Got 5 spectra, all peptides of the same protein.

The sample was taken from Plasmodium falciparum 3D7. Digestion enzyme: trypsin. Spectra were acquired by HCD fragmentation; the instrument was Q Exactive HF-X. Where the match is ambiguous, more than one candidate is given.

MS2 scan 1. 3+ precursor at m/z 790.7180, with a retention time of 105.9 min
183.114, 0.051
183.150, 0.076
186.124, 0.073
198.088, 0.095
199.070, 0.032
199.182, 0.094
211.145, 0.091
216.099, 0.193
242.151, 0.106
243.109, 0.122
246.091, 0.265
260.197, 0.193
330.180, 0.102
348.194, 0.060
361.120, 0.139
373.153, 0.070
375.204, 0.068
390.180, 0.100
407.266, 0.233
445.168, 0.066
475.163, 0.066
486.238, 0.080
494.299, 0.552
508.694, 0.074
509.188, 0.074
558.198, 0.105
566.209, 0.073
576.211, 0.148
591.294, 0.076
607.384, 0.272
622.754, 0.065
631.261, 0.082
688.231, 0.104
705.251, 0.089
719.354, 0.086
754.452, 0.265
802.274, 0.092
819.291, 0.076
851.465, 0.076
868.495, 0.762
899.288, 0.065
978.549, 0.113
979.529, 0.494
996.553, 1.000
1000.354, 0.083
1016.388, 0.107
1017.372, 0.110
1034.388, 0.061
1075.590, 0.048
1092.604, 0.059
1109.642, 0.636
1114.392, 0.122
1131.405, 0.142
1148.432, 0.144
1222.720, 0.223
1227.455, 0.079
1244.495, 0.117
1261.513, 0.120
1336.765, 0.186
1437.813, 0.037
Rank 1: MNDNTENNTNLLQNFLSFIK
Confidence: 99%
Matched peaks:
mz,ion
198.09,NT-18 internal
216.10,NT internal
242.15,LQ internal
243.11,QN internal
246.09,b2
260.20,y2
330.18,FLS-18 internal
348.19,FLS internal
361.12,b3
375.20,NFL internal
390.18,QNF internal
407.27,y3
445.17,NDNT internal
475.16,b4
494.30,y4
558.20,b5-18
576.21,b5
607.38,y5
688.23,b6-17
705.25,b6
754.45,y6
802.27,b7-17
819.29,b7
851.47,y7-17
868.50,y7
978.55,y8-18
979.53,y8-17
996.55,y8
1034.39,b9
1092.60,y9-17
1109.64,y9
1131.41,b10-17
1148.43,b10
1222.72,y10
1244.50,b11-17
1261.51,b11
1336.77,y11
1437.81,y12

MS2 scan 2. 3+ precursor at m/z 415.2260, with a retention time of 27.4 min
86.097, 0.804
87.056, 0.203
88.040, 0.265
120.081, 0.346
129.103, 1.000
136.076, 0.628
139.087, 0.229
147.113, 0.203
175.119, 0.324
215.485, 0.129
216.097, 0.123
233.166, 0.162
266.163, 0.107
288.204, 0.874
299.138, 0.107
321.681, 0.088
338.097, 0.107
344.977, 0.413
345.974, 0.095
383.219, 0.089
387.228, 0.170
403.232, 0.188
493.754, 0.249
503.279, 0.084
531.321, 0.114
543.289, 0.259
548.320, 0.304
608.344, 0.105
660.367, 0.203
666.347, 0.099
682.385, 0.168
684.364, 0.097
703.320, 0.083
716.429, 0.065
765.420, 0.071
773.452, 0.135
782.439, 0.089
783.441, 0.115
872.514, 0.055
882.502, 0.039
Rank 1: NEQVIEKDIR
Confidence: 99%
Matched peaks:
mz,ion
86.10,immonium L/I
87.06,a1
88.04,immonium D
175.12,y1
216.10,a2
266.16,y4^2+
288.20,y2
321.68,y5-18^2+
387.23,y6^2+
403.23,y3
531.32,y4
660.37,y5
773.45,y6
872.51,y7

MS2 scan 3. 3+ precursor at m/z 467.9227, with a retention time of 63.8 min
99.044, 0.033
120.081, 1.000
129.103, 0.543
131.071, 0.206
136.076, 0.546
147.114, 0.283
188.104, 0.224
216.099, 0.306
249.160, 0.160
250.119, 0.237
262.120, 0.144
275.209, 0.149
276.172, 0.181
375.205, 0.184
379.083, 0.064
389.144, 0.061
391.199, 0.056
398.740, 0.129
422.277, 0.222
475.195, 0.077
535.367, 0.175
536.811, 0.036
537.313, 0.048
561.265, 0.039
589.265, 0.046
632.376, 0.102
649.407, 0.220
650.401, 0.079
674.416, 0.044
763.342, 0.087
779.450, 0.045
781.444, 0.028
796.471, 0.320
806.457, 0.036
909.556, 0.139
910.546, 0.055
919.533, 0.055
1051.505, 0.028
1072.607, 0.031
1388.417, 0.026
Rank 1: NTNYLFNLFKK
Confidence: 99%
Matched peaks:
mz,ion
120.08,immonium F
129.10,y1-18
136.08,immonium Y
147.11,y1
188.10,a2
216.10,b2
262.12,FN internal
275.21,y2
276.17,FK internal
375.21,LFN internal
391.20,NYL internal
398.74,y6^2+
422.28,y3
475.20,b4-18
535.37,y4
536.81,y8^2+
537.31,y8^2+ 13C
589.27,b5-17
632.38,y5-17
649.41,y5
779.45,y6-17
796.47,y6
909.56,y7
1072.61,y8

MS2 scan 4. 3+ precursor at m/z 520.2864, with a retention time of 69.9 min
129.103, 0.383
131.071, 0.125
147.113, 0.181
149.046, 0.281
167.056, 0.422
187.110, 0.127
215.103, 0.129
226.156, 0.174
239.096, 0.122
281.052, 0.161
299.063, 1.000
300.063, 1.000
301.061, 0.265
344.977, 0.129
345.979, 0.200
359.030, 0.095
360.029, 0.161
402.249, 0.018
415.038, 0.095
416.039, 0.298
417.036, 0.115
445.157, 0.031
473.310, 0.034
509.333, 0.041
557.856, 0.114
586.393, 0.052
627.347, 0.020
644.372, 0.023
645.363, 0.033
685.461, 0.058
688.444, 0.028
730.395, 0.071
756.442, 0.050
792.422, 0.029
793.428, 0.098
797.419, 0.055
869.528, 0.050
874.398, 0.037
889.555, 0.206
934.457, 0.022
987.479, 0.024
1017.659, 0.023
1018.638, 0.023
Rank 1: VDDDPKGFVLNLVK
Confidence: 99%
Matched peaks:
mz,ion
129.10,y1-18
147.11,y1
187.11,a2
215.10,b2
445.16,b4
473.31,y4
509.33,y9^2+
557.86,y10^2+
586.39,y5
685.46,y6
730.40,y13^2+
874.40,b8
889.56,y8
1017.66,y9

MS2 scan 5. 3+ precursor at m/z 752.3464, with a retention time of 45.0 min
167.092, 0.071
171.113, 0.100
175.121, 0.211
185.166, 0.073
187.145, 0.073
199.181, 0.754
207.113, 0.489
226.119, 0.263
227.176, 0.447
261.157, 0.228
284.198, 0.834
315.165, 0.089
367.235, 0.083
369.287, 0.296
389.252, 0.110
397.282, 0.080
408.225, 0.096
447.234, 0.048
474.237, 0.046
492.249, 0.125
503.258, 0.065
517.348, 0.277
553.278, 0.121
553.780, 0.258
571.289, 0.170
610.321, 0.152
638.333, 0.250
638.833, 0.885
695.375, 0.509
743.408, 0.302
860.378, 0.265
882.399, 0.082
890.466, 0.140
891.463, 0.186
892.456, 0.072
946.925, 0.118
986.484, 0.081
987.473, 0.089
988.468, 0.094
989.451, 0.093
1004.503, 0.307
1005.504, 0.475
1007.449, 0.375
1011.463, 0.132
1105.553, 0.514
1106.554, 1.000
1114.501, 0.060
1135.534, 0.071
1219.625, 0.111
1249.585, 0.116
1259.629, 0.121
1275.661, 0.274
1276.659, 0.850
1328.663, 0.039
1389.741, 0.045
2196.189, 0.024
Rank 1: SFKEEGDNVNKFSSDYFNK
Confidence: 99%
Matched peaks:
mz,ion
207.11,a2
261.16,y2
408.23,y3
474.24,b4-18
492.25,b4
553.28,y4-18
571.29,y4
860.38,y7
882.40,y15^2+
946.93,y16^2+
1007.45,y8
1135.53,y9
1249.59,y10

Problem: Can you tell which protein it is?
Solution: Rhoptry protein (PF3D7_1229300, Q8I5C6).

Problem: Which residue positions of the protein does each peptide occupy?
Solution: NEQVIEKDIR (129-138), NTNYLFNLFKK (172-182), SFKEEGDNVNKFSSDYFNK (183-201), MNDNTENNTNLLQNFLSFIK (241-260), VDDDPKGFVLNLVK (539-552).

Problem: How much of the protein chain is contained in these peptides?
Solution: Coverage = 74/990 residues = 7%.